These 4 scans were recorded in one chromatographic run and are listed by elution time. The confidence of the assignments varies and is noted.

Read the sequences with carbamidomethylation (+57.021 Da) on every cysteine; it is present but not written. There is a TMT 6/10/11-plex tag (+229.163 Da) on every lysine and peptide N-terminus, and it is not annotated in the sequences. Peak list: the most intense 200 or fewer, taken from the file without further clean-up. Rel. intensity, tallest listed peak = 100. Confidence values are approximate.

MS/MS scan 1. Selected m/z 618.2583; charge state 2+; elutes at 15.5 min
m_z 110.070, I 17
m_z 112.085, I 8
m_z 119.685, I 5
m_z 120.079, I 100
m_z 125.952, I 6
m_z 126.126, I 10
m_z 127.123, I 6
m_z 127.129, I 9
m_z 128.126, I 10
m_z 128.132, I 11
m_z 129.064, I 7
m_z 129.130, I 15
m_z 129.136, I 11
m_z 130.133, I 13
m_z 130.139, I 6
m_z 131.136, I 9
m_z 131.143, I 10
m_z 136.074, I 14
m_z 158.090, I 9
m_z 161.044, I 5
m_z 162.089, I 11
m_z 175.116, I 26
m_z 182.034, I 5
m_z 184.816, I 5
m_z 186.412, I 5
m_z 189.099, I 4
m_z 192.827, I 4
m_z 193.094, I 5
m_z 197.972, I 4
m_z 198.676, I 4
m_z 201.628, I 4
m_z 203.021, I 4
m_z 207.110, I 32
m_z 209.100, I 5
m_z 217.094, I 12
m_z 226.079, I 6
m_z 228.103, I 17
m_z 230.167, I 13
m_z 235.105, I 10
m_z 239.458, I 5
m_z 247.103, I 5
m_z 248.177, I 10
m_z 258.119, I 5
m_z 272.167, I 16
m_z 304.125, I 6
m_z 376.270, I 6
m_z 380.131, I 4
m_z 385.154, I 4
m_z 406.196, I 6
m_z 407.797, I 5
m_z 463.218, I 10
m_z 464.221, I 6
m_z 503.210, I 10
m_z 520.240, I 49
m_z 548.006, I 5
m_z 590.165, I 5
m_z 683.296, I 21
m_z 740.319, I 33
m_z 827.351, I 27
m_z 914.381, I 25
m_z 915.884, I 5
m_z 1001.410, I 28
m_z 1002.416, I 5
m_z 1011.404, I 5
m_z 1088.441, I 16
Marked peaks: no assignments
Plausible peptides: no peptide assigned

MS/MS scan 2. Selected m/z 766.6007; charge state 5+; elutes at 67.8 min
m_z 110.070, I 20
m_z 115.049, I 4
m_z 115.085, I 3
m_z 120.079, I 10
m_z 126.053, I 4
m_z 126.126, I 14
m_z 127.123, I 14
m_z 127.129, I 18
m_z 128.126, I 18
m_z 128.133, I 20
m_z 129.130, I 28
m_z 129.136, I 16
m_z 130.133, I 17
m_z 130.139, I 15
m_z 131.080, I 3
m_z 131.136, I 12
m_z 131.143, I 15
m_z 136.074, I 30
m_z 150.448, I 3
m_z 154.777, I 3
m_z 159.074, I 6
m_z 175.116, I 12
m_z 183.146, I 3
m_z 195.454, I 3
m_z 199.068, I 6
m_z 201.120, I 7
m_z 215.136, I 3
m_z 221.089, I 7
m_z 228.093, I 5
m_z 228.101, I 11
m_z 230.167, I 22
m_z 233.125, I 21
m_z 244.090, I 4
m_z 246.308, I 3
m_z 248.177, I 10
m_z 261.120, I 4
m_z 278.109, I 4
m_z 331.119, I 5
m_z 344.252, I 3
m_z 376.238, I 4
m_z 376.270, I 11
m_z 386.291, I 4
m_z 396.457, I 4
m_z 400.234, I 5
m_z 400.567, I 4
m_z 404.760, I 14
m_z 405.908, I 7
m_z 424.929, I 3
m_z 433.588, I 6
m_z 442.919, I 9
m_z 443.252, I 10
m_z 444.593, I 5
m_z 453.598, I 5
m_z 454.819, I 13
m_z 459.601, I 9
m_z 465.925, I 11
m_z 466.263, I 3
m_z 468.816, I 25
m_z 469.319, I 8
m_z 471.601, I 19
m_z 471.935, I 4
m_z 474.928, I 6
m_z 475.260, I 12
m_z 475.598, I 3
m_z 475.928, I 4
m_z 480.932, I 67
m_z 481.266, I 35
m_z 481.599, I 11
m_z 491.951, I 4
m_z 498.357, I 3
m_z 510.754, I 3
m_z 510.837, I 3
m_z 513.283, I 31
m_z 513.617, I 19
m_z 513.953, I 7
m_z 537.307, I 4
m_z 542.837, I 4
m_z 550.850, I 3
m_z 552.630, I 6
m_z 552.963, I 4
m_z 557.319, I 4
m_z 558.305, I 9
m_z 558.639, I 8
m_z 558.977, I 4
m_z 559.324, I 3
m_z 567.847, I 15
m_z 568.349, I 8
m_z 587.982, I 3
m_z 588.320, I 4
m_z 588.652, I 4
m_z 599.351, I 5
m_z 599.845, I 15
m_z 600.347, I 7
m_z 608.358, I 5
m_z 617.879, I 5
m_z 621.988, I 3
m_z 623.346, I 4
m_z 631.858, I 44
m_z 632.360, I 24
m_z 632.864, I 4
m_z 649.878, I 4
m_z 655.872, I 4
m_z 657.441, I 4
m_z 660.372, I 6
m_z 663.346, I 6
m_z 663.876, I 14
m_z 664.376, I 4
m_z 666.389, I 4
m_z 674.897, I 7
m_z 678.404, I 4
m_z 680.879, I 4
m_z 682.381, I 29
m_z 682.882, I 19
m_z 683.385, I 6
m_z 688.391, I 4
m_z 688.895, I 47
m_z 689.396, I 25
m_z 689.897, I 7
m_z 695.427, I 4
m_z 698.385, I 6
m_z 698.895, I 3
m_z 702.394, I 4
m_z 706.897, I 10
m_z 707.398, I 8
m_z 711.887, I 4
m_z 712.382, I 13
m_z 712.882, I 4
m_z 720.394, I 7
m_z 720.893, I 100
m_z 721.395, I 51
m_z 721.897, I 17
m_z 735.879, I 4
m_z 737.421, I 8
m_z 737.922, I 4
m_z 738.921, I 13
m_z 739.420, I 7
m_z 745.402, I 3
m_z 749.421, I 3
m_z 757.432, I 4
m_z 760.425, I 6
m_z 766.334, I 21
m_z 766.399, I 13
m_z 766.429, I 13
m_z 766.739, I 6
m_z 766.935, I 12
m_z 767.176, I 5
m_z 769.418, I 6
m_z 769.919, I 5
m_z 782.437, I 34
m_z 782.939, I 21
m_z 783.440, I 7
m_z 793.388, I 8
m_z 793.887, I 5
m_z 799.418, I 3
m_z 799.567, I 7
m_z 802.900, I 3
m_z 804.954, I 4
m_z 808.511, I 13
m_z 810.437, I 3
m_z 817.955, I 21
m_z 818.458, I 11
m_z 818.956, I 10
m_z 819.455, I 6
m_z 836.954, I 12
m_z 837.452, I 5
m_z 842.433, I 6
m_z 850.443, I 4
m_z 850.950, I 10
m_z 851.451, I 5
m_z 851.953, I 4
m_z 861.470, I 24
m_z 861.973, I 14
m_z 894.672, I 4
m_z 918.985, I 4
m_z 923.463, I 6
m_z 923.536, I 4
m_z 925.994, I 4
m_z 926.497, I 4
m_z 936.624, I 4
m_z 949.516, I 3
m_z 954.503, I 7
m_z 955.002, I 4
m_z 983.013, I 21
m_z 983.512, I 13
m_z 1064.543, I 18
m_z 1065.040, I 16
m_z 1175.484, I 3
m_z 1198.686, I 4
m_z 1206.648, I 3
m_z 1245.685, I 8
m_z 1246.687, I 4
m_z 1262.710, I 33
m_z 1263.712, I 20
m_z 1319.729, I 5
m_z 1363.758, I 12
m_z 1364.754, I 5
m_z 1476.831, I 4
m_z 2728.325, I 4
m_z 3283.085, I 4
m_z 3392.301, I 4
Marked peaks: no assignments
Plausible peptides: not identified

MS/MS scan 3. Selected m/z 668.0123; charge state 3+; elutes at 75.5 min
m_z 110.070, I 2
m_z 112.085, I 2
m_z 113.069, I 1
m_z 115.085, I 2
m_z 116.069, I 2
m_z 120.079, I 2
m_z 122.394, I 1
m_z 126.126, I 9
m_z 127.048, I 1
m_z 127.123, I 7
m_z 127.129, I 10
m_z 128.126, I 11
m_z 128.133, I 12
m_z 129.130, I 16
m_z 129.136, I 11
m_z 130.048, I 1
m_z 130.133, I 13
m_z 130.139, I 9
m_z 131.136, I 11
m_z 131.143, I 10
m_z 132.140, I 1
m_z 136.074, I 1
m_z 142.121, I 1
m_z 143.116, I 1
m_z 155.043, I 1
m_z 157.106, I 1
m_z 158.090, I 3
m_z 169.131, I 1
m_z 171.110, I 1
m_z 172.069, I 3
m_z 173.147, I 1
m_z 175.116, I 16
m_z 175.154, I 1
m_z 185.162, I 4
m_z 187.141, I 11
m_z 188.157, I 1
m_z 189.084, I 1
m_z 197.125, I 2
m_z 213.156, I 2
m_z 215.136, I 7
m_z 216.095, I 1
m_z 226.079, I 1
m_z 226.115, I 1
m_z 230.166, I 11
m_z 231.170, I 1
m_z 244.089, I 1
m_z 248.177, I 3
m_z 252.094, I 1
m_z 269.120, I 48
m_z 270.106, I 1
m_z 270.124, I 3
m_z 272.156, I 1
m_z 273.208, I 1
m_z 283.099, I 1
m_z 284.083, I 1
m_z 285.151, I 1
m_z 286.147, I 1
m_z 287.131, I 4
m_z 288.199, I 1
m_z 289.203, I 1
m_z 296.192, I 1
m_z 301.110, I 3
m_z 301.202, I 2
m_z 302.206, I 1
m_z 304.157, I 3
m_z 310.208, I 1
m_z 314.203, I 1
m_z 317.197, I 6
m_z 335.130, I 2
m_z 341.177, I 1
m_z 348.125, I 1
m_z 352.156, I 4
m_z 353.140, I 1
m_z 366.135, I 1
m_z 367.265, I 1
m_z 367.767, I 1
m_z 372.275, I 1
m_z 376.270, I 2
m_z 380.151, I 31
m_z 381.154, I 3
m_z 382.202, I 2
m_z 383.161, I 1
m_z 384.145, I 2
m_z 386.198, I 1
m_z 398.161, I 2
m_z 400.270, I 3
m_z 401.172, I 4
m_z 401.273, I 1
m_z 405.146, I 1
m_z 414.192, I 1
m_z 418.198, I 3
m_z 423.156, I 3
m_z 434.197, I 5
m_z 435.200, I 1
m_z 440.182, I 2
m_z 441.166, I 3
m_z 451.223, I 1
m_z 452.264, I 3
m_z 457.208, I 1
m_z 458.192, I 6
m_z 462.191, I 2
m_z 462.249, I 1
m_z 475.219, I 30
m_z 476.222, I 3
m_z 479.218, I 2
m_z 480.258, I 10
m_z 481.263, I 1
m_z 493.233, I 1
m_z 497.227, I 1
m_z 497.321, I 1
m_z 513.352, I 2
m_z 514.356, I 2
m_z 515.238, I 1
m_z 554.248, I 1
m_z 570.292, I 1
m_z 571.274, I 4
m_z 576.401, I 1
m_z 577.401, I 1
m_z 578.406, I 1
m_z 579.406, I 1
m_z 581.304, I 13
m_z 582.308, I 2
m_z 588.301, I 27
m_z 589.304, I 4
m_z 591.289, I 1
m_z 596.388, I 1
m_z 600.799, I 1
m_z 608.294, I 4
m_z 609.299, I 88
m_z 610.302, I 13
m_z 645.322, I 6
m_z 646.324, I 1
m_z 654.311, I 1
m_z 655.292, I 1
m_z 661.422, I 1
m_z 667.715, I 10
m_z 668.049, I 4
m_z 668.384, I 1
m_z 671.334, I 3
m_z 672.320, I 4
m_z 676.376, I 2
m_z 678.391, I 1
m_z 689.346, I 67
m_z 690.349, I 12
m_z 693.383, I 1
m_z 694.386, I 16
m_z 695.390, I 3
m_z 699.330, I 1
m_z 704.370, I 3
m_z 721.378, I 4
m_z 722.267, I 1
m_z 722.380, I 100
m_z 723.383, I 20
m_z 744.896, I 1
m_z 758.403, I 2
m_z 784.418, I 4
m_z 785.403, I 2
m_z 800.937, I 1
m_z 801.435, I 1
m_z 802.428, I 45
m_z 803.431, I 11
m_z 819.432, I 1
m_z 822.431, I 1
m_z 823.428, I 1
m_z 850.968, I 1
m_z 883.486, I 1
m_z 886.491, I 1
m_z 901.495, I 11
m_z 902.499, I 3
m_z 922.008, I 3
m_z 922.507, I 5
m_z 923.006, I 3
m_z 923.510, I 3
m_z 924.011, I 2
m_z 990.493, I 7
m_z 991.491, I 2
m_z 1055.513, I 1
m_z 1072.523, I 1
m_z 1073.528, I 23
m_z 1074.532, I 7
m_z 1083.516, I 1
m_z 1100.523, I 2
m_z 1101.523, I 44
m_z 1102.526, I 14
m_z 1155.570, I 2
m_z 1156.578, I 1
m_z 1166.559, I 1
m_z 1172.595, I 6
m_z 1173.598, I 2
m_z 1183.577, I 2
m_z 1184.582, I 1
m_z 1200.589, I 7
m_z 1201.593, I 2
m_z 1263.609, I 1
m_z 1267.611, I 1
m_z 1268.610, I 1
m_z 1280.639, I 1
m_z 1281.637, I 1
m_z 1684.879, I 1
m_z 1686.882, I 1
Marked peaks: no assignments
Plausible peptides: unassigned

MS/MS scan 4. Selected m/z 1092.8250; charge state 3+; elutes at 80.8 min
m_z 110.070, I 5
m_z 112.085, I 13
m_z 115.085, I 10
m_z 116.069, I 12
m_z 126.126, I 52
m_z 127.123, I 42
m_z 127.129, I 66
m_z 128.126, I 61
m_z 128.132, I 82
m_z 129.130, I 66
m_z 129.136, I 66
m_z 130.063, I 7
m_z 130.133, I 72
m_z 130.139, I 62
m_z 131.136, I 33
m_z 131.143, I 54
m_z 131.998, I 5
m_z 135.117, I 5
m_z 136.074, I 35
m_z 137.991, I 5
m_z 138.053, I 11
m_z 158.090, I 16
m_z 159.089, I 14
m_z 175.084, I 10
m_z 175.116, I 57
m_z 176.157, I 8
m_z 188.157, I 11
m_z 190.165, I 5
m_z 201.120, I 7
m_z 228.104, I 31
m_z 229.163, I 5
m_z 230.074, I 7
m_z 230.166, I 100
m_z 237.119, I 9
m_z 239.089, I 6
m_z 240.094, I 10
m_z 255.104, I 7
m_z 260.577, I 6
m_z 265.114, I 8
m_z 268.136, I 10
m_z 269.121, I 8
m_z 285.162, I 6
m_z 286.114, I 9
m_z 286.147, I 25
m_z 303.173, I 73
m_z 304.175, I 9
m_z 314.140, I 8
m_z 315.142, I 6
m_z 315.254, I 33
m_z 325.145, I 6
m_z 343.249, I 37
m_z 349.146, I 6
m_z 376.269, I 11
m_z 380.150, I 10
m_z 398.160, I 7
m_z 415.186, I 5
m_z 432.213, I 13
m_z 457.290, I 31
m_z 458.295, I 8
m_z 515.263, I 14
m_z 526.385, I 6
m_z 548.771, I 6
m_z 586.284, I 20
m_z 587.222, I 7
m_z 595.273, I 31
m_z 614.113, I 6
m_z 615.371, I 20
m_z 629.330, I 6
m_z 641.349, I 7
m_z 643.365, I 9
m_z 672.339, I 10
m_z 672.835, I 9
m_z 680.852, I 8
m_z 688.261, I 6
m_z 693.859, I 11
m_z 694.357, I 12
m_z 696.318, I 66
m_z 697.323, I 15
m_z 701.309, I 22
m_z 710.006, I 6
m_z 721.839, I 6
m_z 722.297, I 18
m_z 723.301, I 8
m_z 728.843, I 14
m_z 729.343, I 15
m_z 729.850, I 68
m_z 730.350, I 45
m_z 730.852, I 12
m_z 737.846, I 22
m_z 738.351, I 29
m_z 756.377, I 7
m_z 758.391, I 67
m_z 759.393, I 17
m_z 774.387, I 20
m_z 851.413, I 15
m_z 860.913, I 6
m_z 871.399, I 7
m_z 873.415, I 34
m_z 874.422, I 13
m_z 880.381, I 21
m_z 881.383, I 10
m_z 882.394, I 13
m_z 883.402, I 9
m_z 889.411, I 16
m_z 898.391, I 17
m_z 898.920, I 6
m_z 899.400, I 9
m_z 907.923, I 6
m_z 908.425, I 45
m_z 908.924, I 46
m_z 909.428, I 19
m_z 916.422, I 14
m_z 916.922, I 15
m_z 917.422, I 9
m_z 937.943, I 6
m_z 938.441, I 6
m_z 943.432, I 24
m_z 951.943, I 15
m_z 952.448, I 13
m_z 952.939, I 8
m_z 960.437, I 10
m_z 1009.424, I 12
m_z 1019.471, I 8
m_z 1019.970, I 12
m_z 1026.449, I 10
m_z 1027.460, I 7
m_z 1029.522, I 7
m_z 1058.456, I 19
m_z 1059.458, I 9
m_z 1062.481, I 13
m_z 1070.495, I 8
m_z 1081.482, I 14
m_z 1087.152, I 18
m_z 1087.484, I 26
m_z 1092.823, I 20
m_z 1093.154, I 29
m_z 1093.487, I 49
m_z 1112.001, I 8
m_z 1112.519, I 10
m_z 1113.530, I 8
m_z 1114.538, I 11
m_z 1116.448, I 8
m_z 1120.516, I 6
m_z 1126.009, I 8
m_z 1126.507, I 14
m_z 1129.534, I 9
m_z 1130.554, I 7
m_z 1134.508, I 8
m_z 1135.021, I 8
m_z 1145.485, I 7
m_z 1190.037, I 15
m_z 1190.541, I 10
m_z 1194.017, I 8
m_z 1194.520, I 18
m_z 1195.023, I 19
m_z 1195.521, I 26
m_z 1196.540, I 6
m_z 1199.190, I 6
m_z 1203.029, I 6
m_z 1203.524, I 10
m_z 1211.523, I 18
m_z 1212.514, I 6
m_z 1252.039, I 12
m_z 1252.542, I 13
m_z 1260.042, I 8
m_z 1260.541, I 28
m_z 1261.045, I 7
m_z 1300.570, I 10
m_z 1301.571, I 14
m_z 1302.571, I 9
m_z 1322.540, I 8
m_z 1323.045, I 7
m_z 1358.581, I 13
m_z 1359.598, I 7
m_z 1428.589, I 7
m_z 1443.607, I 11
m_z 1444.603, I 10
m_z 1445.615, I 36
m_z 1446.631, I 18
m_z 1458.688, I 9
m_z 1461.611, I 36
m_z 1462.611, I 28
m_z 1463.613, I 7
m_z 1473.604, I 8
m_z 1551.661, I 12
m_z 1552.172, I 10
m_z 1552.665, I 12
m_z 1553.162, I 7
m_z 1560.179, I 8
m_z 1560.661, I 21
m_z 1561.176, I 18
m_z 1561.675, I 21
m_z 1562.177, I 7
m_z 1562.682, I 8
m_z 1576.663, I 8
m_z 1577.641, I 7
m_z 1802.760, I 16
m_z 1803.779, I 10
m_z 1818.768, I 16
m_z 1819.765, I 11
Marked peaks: no assignments
Plausible peptides: no peptide assigned

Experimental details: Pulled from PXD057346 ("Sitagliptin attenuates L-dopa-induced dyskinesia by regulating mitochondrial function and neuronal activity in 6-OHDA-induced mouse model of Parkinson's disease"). The material is from Mus musculus. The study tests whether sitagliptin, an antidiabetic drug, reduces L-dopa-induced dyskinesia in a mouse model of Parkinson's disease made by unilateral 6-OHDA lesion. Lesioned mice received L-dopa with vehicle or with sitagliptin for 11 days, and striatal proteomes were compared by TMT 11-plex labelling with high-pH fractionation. Recorded for this sample: run type: fraction series; material: striatum; mixed conditions: vehicle + L-dopa and sitagliptin + L-dopa; fraction: fraction 11. Cleaved with trypsin. For these measurements the instrument was Orbitrap Exploris 240 and fragmentation was done by HCD.